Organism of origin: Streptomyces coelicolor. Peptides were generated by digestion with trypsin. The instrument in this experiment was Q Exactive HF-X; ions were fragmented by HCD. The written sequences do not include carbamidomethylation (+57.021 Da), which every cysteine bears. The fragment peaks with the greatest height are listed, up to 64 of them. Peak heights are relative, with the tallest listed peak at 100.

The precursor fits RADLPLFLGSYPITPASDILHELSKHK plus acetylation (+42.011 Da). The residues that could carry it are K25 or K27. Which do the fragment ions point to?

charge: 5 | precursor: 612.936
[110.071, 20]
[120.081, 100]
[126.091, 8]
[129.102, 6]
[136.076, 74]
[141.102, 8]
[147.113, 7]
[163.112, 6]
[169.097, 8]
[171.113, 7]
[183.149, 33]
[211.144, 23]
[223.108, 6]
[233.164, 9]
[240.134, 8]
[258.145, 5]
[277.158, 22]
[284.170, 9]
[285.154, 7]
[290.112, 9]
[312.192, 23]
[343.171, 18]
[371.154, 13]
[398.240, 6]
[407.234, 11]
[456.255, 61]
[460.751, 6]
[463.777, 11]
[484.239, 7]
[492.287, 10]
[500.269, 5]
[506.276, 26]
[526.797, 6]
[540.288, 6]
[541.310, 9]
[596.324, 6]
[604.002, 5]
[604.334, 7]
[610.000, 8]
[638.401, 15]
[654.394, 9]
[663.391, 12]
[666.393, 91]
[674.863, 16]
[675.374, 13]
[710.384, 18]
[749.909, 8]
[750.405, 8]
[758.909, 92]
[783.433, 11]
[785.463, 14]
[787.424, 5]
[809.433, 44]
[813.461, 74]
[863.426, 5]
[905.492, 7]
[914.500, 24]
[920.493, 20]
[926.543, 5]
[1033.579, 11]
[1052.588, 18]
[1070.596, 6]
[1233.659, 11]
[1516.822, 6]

The site is K25, that is, RADLPLFLGSYPITPASDILHELSK[Acetyl]HK. K25 accounts for y1 at 147.113 and y2 at 284.170, which K27 cannot do.

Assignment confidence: 99%
Interpreted peaks:
| m/z | ion |
|---|---|
| 147.113 | y1 |
| 284.170 | y2 |
| 541.310 | y4 |
| 654.394 | y5 |
| 783.433 | y6 |
| 920.493 | y7 |
| 460.751 | y7++ |
| 1033.579 | y8 |
| 674.863 | y11++ |
| 710.384 | y12++ |
| 1516.822 | y13 |
| 758.909 | y13++ |
| 506.276 | y13+++ |
| 809.433 | y14++ |
| 914.500 | y16++ |
| 610.000 | y16+++ |
| 343.171 | b3 |
| 456.255 | b4 |
| 277.158 | b5++ |
| 666.393 | b6 |
| 813.461 | b7 |
| 407.234 | b7++ |
| 926.543 | b8 |
| 463.777 | b8++ |
| 492.287 | b9++ |
| 1070.596 | b10 |
| 1233.659 | b11 |
| 129.102 | y1-H2O |
| 749.909 | y13-H2O++ |
| 905.492 | y16-H2O++ |
| 1052.588 | b10-H2O |
| 526.797 | b10-H2O++ |
| 638.401 | a6 |
| 785.463 | a7 |
| 141.102 | internal-PA-CO |
| 169.097 | internal-PA |
| 171.113 | internal-LG |
| 183.149 | internal-LP-CO |
| 211.144 | internal-LP |
| 240.134 | internal-SK[Acetyl]-H2O |
| 258.145 | internal-SK[Acetyl] |
| 312.192 | internal-PIT |
| 371.154 | internal-PASD |
| 484.239 | internal-PASDI |
| 500.269 | internal-ELSK[Acetyl] |
| 110.071 | immonium H |
| 120.081 | immonium F |
| 126.091 | immonium K(ac)-NH3 |
| 136.076 | immonium Y |
| 750.405 | y13-H2O++ 13C |